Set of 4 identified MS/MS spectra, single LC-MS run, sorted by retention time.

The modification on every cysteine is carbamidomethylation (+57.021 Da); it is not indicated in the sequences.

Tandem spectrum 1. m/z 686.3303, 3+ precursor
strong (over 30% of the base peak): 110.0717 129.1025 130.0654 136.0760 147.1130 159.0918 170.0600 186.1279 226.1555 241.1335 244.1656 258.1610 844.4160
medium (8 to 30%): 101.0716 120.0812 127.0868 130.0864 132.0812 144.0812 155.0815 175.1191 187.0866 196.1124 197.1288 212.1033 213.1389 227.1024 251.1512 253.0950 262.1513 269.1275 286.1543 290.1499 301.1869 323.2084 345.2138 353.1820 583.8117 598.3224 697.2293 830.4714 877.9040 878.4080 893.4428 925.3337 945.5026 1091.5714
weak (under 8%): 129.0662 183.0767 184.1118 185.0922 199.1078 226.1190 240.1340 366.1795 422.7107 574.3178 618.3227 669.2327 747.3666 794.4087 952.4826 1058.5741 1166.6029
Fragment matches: {"y1 +K": 147.1130, "y2 +P": 244.1656, "y3 +T": 345.2138, "y5 +TQ": 574.3178, "y7 +KQ": 830.4714, "y8 +D": 945.5026, "y9 +L": 1058.5741, "y10^2+ +H": 598.3224, "b2 +WV": 286.1543, "y1-H2O": 129.1025, "y1-NH3": 130.0864, "y2-H2O": 226.1555, "y15-NH3^2+": 877.9040, "a2": 258.1610, "int DHL": 366.1795, "immonium Q": 101.0716, "immonium H": 110.0717, "immonium W": 159.0918, "y15-NH3^2+ isotope": 878.4080}
Proposed sequence: WVQDSMDHLDKQTQTPK (prob. 99%)
Calculated monoisotopic mass: 2055.9684 Da
Precursor error: +0.3 ppm
Protein match: C-C motif chemokine 2 (CCL2, P13500)
Measured neutral mass: 2055.969 Da
Residues the ladder does not order: W1-V2, Q3-D7, K11-Q12, T13-Q14

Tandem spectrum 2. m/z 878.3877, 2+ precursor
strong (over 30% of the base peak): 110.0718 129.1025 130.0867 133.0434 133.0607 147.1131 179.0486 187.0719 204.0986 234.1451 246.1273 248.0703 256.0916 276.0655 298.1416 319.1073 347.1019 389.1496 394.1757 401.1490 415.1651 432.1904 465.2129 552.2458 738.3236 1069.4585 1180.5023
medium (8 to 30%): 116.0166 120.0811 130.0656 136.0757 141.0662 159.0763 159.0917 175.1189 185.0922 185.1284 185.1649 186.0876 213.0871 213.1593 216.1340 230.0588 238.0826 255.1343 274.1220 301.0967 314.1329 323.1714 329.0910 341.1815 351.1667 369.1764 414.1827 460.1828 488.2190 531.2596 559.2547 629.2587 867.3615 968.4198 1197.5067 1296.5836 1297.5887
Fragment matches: {"y1 +K": 147.1131, "y2 +S": 234.1451, "y3 +C": 394.1757, "y4 +A": 465.2129, "y5 +S": 552.2458, "y6 +W": 738.3236, "y7 +E": 867.3615, "y8 +T": 968.4198, "y9 +T": 1069.4585, "y10 +Q": 1197.5067, "y11 +V": 1296.5836, "b2 +AN[Deamidated]": 187.0719, "b3 +C": 347.1019, "b4 +L": 460.1828, "b5 +V": 559.2547, "y1-H2O": 129.1025, "y1-NH3": 130.0867, "y2-H2O": 216.1340, "y10-NH3": 1180.5023, "b3-H2O": 329.0910, "a2": 159.0763, "a3": 319.1073, "a4": 432.1904, "a5": 531.2596, "int LV-CO": 185.1649, "int LV": 213.1593, "int CS-H2O": 230.0588, "int CL-CO": 246.1273, "int CS": 248.0703, "int CL": 274.1220, "int N[Deamidated]C": 276.0655, "int N[Deamidated]CL": 389.1496, "int N[Deamidated]CLV": 488.2190, "immonium C(cam)": 133.0434, "immonium W": 159.0917, "y11 isotope": 1297.5887}
Proposed sequence: AN[Deamidated]CLVQTTEWSACSK (prob. 99%)
Calculated monoisotopic mass: 1754.7604 Da
Precursor error: +0.3 ppm
Protein match: CCN family member 2 (CCN2, P29279)
Measured neutral mass: 1754.761 Da
Residues the ladder does not order: A1-N2

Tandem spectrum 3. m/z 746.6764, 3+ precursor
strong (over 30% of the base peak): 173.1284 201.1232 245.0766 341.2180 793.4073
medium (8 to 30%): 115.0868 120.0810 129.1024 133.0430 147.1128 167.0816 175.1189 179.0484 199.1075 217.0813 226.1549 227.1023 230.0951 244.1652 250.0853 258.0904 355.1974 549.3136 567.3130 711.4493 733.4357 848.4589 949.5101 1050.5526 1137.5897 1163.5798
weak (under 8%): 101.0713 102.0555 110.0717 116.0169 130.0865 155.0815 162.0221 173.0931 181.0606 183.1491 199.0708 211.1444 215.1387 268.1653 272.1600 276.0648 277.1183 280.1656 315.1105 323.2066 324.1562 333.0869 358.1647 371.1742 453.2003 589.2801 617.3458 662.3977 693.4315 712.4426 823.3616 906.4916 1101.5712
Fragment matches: {"y1 +K": 147.1128, "y2 +P": 244.1652, "y3 +P": 341.2180, "y5 +PE": 567.3130, "y7 +PE": 793.4073, "y8 +L": 906.4916, "y10 +PC": 1163.5798, "b2 +SL": 201.1232, "b3 +A": 272.1600, "y1-H2O": 129.1024, "y1-NH3": 130.0865, "y2-H2O": 226.1549, "y3-H2O": 323.2066, "b4-H2O": 355.1974, "a2": 173.1284, "int GPC": 315.1105, "int PEP": 324.1562, "int CDG": 333.0869, "int PCL": 371.1742, "int PEPE": 453.2003, "immonium E": 102.0555, "immonium C(cam)": 133.0430}
Proposed sequence: SLATLCDGPCPCLPEPEPPK (prob. 90%)
Calculated monoisotopic mass: 2237.0167 Da
Precursor error: -4.1 ppm
Protein match: Testican-1 (SPOCK1, Q08629)
Measured neutral mass: 2237.007 Da
Residues the ladder does not order: S1-L2, T4-C10, P11-C12, P14-E15, P16-E17

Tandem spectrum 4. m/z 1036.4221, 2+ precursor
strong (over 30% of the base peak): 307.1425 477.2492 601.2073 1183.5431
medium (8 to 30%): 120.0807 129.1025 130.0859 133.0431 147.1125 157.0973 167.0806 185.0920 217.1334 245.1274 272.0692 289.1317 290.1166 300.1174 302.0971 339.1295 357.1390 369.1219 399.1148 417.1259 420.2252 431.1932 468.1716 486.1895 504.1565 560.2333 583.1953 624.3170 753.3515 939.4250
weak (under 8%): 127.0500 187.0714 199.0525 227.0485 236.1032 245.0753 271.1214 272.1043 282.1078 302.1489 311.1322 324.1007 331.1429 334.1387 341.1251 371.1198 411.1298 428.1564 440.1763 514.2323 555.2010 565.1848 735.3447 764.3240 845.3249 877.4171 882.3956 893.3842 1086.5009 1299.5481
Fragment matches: {"y1 +K": 147.1125, "y2 +C": 307.1425, "y3 +I": 420.2252, "y4 +G": 477.2492, "y5 +F": 624.3170, "y6 +E": 753.3515, "y7 +E": 882.3956, "y8 +G": 939.4250, "y9 +F": 1086.5009, "y10 +P": 1183.5431, "y1-H2O": 129.1025, "y1-NH3": 130.0859, "y2-H2O": 289.1317, "y2-NH3": 290.1166, "y6-H2O": 735.3447, "b2-NH3": 272.0692, "b3-NH3": 369.1219, "a1": 133.0431, "int PS-CO": 157.0973, "int PS-H2O": 167.0806, "int PS": 185.0920, "int GE": 187.0714, "int PF-CO": 217.1334, "int ED": 245.0753, "int PF": 245.1274, "int PSN[Deamidated]-H2O": 282.1078, "int PSN[Deamidated]": 300.1174, "int N[Deamidated]GE": 302.0971, "int PFG": 302.1489, "int GIC": 331.1429, "int FGE": 334.1387, "int PSN[Deamidated]G": 357.1390, "int N[Deamidated]GED": 417.1259, "int PFGE": 431.1932, "int PFGEE": 560.2333, "int PSN[Deamidated]GED": 601.2073, "immonium F": 120.0807}
Proposed sequence: CQPSN[Deamidated]GEDPFGEEFGICK (prob. 95%)
Calculated monoisotopic mass: 2070.8299 Da
Precursor error: -0.1 ppm
Protein match: Endothelial cell-specific molecule 1 (ESM1, Q9NQ30)
Measured neutral mass: 2070.830 Da
Residues the ladder does not order: C1-D8

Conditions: Derived from Homo sapiens. Proteolytic enzyme: trypsin. Which fragmentation method? HCD.